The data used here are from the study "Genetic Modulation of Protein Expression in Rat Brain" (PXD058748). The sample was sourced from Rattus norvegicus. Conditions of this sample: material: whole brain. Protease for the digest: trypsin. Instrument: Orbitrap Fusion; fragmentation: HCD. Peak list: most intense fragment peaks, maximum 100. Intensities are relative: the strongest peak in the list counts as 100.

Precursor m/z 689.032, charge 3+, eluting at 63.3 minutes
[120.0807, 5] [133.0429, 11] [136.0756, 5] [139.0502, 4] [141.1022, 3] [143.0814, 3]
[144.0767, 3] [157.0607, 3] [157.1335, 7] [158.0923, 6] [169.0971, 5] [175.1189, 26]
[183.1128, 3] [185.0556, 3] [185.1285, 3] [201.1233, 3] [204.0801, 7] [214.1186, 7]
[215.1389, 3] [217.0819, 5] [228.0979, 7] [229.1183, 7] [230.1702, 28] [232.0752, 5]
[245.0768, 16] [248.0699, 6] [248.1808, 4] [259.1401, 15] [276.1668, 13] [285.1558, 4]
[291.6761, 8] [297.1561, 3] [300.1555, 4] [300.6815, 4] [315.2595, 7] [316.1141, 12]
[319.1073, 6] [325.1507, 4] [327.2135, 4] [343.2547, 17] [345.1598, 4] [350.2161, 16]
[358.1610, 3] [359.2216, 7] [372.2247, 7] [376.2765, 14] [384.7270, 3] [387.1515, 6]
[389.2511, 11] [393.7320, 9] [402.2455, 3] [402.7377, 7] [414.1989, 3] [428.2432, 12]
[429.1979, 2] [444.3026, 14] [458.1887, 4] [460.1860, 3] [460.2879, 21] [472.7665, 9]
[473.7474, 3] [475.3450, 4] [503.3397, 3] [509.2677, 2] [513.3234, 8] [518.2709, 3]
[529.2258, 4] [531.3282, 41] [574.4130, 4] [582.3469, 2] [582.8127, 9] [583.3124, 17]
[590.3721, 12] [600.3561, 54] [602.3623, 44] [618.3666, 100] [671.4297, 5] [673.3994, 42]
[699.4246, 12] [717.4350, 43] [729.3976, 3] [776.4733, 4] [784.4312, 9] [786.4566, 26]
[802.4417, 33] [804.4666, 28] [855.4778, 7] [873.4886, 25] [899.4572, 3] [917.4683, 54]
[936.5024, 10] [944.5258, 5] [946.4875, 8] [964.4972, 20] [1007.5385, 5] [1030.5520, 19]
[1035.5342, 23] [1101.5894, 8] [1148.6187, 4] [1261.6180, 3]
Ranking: {"[TMT6plex]-LTSSVSC[Carbamidomethyl]ALDEAAAALTR": "99%"}
Modifications: a TMT 6/10/11-plex tag on the N-terminus and carbamidomethylation on C7
Molecular formula: C83[13C]4H150N23[15N]O31S
Calculated mass: 2064.0724 Da
Bonds covered: 15 of 17
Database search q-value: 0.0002
Neutral mass: 2064.074 Da
Order not fixed by the main ion series: none
Ions assigned:
133.0429 → Imm-C(cam)
143.0814 → int. AA
157.1335 → int. AL-CO
158.0923 → y1-NH3
175.1189 → y1
185.1285 → int. AL
201.1233 → int. LD-CO
204.0801 → int. C[Carbamidomethyl]A-CO
214.1186 → int. AAA
215.1389 → int. LT
217.0819 → int. DE-CO
229.1183 → int. LD
230.1702 → intact tag
232.0752 → int. C[Carbamidomethyl]A
245.0768 → int. DE
248.0699 → int. SC[Carbamidomethyl]
259.1401 → y2-NH3
276.1668 → y2
285.1558 → int. AAAA
300.1555 → int. ALD
315.2595 → a1
316.1141 → int. DEA
319.1073 → int. SC[Carbamidomethyl]A
343.2547 → b1
345.1598 → int. C[Carbamidomethyl]AL
358.1610 → int. LDE
372.2247 → y3-NH3
387.1515 → int. DEAA
389.2511 → y3
429.1979 → int. ALDE
444.3026 → b2
460.1860 → int. C[Carbamidomethyl]ALD
460.2879 → y4
503.3397 → a3
513.3234 → b3-H2O
590.3721 → a4
600.3561 → b4-H2O
602.3623 → y6
618.3666 → b4
673.3994 → y7
699.4246 → b5-H2O
717.4350 → b5
776.4733 → a6
784.4312 → y8-H2O
786.4566 → b6-H2O
802.4417 → y8
804.4666 → b6
899.4572 → y9-H2O
917.4683 → y9
936.5024 → a7
946.4875 → b7-H2O
964.4972 → b7
1007.5385 → a8
1030.5520 → y10
1035.5342 → b8
1101.5894 → y11
1148.6187 → b9
1261.6180 → y12